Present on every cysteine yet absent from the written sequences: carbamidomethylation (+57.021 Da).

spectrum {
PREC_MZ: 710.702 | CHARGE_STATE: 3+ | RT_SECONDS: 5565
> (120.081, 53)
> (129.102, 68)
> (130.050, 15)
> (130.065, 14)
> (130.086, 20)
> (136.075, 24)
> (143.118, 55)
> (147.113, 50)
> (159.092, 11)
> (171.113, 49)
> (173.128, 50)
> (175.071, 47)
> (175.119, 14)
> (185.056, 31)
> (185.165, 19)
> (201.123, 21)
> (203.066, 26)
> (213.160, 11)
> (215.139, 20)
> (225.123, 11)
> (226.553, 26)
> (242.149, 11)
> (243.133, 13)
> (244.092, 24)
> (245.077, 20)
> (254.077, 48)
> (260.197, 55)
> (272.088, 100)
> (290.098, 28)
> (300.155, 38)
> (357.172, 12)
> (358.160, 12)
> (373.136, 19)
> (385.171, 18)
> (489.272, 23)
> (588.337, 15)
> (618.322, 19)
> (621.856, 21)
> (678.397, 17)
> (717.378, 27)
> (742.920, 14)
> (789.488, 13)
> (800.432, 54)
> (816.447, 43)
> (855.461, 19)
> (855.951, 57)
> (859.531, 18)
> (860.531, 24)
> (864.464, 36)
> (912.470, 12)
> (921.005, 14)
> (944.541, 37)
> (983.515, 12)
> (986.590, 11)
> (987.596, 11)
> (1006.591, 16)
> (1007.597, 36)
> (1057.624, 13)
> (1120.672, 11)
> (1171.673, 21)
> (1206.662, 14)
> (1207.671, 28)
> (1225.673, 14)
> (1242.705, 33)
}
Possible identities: {"DSSLQDEIANLKVEVNDLK": 0.99}
Modifications: none
Elemental formula: C90H152N24O35
Calculated mass: 2129.0852 Da
Share of listed intensity explained: 63%
Cleavages seen: 15 of 18
Protein: S-layer protein (Ferpe_1133, H9UCJ1)
Protein's organism: Fervidobacterium pennivorans
Neutral mass: 2129.084 Da
Peptide ends: one end was not made by the enzyme
Order taken from the database: D1-S2, V15-D17
Peak assignments:
129.102 → y1-18
130.086 → y1-17
147.113 → y1
173.128 → internal SL-28
175.071 → a2
185.056 → b2-18
201.123 → internal SL
203.066 → b2
215.139 → internal EI-28
225.123 → internal EI-18
242.149 → internal LQ
243.133 → internal EI
244.092 → internal QD
245.077 → internal DE
260.197 → y2
272.088 → b3-18
290.098 → b3
358.160 → internal DEI
373.136 → internal QDE
385.171 → b4-18
588.337 → y5
621.856 → y11^2
678.397 → y12^2
717.378 → y6
742.920 → y13^2
800.432 → y14^2
816.447 → y7
855.461 → y15-18^2
855.951 → y15-17^2
864.464 → y15^2
921.005 → y16^2
944.541 → y8
1057.624 → y9
1171.673 → y10
1225.673 → y11-17
1242.705 → y11

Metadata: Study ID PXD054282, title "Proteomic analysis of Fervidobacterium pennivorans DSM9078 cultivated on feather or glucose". This sample is of Fervidobacterium pennivorans DSM 9078 origin. Conditions of this sample: strain: DSM 9078; genome: CP003260. Digestion was done with trypsin. The measurements were made on Orbitrap Exploris 480.